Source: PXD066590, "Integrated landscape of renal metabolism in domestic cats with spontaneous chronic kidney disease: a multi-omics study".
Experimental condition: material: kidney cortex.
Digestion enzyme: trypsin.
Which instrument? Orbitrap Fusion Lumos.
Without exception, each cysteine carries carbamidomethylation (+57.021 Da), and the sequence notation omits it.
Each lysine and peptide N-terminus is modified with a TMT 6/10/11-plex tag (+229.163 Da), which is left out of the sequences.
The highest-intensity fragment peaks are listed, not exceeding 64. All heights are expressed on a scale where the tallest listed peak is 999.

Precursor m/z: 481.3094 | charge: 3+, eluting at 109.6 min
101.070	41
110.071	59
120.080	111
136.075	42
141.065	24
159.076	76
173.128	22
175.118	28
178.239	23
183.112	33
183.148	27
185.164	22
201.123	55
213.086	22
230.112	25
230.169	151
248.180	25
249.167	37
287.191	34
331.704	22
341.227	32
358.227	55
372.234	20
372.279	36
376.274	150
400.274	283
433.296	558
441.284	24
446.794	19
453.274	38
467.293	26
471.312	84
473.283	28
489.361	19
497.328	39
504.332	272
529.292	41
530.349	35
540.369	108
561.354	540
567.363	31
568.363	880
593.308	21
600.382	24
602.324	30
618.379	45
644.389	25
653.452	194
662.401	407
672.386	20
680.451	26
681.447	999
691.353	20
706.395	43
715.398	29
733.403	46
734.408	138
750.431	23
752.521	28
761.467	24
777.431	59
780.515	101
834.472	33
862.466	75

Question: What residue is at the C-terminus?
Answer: Lysine (K)

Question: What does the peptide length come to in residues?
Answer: Residue count: 11.

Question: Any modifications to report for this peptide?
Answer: No modification to report.

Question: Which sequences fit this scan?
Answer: GLPALVTGAGK
Probability: 99%

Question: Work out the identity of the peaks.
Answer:
376.27: y1
433.30: y2
504.33: y3
561.35: y4
662.40: y5
331.70: y5^2+
761.47: y6
287.19: b1
400.27: b2
497.33: b3
568.36: b4
681.45: b5
780.52: b6
644.39: y5-H2O
372.23: y6-H2O^2+
372.28: a2
540.37: a4
653.45: a5
752.52: a6
141.07: int(TG-H2O)
159.08: int(TG)
173.13: int(VT-CO)
183.11: int(VT-H2O)
201.12: int(VT)
230.11: int(TGA)
230.17: cleaved tag

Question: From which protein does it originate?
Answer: Uncharacterized protein (A0ABI7Y2R3), residues 7 to 17 (shared; other genes: 1).

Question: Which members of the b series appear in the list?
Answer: b1, b2, b3, b4, b5 and b6.

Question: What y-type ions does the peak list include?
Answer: y1, y2, y3, y4, y5 and y6.

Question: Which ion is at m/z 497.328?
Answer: m/z 497.328 is labelled b3, which refers to the first 3 residues (GLP), charge 1+.